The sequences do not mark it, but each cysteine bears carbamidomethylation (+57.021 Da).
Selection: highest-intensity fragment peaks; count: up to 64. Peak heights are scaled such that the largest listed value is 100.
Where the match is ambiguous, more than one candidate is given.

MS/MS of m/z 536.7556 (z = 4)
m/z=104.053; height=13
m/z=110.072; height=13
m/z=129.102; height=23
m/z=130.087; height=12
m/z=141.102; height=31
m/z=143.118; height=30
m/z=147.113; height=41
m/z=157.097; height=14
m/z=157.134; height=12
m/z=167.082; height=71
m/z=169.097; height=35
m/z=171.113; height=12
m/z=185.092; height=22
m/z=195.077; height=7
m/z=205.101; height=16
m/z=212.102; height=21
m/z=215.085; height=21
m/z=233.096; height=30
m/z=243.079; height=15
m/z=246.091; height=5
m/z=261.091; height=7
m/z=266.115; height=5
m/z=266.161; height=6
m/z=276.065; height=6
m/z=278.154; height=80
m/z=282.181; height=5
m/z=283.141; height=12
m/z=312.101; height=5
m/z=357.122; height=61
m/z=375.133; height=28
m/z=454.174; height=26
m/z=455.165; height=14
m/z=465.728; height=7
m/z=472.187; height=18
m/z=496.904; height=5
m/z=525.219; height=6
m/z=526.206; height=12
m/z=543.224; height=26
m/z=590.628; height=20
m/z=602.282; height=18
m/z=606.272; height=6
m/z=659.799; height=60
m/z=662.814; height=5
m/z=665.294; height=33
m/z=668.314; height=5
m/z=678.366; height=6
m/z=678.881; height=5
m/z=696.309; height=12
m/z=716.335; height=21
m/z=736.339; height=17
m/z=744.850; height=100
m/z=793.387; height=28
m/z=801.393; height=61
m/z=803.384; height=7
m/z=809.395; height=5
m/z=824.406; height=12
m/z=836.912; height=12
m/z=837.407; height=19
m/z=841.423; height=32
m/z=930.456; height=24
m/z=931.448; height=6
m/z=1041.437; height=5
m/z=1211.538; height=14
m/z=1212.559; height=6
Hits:
* EMNPALGIDCLHKGTNDMK (prob. 0.99)
Calculated monoisotopic mass: 2142.9860 Da; Precursor error: +3.4 ppm; Bonds covered: 13 of 18; Stretches of unproven order: E1-M2, C10-L11, G14-D17
Peak assignments:
104.053	imm M
110.072	imm H
129.102	y1-H2O
130.087	y1-NH3
141.102	internal PA-CO
143.118	internal LG-CO
147.113	y1
169.097	internal PA
171.113	internal LG
212.102	internal NP
233.096	a2
243.079	b2-H2O
246.091	internal MN
261.091	b2
266.161	internal HK
276.065	internal DC
278.154	y2
282.181	internal PAL
283.141	internal NPA
357.122	b3-H2O
375.133	b3
454.174	b4-H2O
455.165	b4-NH3
465.728	y8++
472.187	b4
496.904	y13+++
525.219	b5-H2O
526.206	internal DCLH
543.224	b5
590.628	y16+++
602.282	y10++
659.799	y11++
665.294	y6
696.309	b7-NH3
716.335	y12++
736.339	y13-NH3++
744.850	y13++
793.387	y7
801.393	y14++
809.395	b8-NH3
836.912	y15++
837.407	y15++ isotope
930.456	y8

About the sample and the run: Taxon: Homo sapiens. Sample conditions: extract: whole proteome; method: triplex SILAC (light/medium/heavy), basic reversed-phase fractionation, Q Exactive; silac mix: light DMSO, medium lenalidomide 1 uM, heavy lenalidomide 10 uM; fraction: 04. Protein cleavage by trypsin. Method used for fragmentation: HCD.